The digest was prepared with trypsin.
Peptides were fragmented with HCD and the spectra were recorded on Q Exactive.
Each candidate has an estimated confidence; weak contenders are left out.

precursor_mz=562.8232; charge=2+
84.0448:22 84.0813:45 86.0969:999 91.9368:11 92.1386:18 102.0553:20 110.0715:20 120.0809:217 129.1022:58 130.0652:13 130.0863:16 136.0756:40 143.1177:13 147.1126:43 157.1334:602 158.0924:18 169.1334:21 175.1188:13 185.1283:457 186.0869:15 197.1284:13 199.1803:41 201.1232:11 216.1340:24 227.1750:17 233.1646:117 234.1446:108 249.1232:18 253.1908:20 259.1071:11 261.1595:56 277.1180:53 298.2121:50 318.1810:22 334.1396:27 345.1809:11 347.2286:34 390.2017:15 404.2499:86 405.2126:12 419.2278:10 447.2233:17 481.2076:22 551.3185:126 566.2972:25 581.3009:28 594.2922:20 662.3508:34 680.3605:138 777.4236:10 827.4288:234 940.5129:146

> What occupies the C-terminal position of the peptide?
It is lysine (K).

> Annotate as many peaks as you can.
86.0969,imm L/I
157.1334,a2
185.1283,b2
827.4288,y7
120.0809,imm F
940.5129,y8
680.3605,y6
551.3185,y5
233.1646,int. LF-CO
234.1446,y2
404.2499,y4
129.1022,y1-H2O
261.1595,int. LF
277.1180,int. FE
298.2121,b3
84.0813,imm K-NH3
147.1126,y1
199.1803,int. LL-CO
347.2286,y3
662.3508,y6-H2O
334.1396,int. EFG
216.1340,y2-H2O
481.2076,int. FEFG
84.0448,imm E-H2O
318.1810,int. FGL
102.0553,imm E
249.1232,int. FE-CO
227.1750,int. LL
447.2233,int. EFGL
130.0863,y1-NH3
390.2017,int. LFE
405.2126,y7-H2O(2+)
201.1232,int. LS
259.1071,int. FE-H2O

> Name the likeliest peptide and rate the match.
ALLFEFGLSK (0.99)